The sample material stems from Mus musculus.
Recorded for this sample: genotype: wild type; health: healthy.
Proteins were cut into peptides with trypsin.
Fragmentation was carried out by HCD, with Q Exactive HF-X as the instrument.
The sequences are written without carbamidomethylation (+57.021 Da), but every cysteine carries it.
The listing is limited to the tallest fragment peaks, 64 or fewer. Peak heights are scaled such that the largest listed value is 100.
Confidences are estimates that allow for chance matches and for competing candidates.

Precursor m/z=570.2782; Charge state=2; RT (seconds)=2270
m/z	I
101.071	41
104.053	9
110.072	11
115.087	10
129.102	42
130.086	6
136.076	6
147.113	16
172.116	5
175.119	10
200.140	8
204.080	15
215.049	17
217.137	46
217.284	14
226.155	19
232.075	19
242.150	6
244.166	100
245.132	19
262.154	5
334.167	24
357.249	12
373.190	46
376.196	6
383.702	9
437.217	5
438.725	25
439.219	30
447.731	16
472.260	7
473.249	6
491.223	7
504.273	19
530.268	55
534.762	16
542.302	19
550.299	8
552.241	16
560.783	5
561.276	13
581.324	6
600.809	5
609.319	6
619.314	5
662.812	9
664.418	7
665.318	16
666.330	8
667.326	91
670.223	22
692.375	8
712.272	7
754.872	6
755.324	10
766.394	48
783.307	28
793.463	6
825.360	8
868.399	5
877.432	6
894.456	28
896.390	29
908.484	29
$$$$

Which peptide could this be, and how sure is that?
ACDEGHIIPK
Posterior probability: 0.99
Could also be: -

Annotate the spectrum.
ion	m/z
y2	244.166
y1-H2O	129.102
y8	908.484
b8	896.390
b7	783.307
b6	670.223
y2-H2O	226.155
b2	232.075
y9^2	534.762
y1	147.113
a2	204.080
p-H2O^2	561.276
y3	357.249
imm H	110.072
y6	664.418
y7	793.463
y1-NH3	130.086
a8	868.399
internal EGHI	437.217

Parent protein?
Isovaleryl-CoA dehydrogenase, mitochondrial (Ivd, Q9JHI5), residues 347 to 356.